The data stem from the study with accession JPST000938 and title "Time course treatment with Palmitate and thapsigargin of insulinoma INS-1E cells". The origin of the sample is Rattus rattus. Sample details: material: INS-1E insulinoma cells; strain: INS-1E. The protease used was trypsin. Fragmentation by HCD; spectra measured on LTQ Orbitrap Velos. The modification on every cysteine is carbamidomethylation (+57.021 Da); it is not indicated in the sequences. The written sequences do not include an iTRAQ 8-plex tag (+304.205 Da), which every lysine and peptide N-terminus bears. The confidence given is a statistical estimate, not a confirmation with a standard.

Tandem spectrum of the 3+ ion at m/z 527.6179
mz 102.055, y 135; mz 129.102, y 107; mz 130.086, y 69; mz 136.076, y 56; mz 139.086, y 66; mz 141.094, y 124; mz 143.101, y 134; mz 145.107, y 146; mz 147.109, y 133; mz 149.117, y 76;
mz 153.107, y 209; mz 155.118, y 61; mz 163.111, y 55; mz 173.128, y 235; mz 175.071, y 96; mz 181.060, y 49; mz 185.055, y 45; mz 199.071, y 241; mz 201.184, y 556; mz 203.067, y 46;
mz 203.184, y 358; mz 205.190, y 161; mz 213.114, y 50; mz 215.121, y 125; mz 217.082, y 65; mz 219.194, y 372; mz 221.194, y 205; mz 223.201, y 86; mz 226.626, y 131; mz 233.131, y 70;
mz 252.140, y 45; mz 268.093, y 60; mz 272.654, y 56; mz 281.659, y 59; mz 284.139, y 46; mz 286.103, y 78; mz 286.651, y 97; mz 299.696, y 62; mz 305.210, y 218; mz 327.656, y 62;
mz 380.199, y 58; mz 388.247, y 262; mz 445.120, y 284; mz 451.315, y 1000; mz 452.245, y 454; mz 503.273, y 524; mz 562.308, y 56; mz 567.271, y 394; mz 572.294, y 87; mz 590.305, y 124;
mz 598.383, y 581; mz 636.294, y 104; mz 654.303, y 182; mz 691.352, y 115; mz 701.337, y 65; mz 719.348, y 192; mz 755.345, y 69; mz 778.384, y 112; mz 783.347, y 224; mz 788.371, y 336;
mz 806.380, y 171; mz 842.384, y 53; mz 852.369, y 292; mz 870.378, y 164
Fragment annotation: 451.32 y_1 +K, 598.38 y_2 +F, 299.70 y_2++, 452.25 b_1 +M(+15.99), 567.27 b_2 +D, 654.30 b_3 +S, 783.35 b_4 +E, 870.38 b_5 +S, 503.27 b_2-CH4SO, 590.31 b_3-CH4SO, 636.29 b_3-H2O, 719.35 b_4-CH4SO, 806.38 b_5-CH4SO, 852.37 b_5-H2O, 755.35 a_4, 842.38 a_5, 102.06 E immonium, 305.21 intact tag
Top candidate: M(+15.99)DSESLFK
Confidence: almost certain
Theoretical neutral mass: 1579.8377 Da; Mass error: -3.7 ppm; Bond coverage: 7 of 7; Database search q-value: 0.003; Protein: Mannose-1-phosphate guanylyltransferase regulatory subunit alpha (Gmppa, Q5XIC1); Location: 369-376; Order not shown by the fragments: none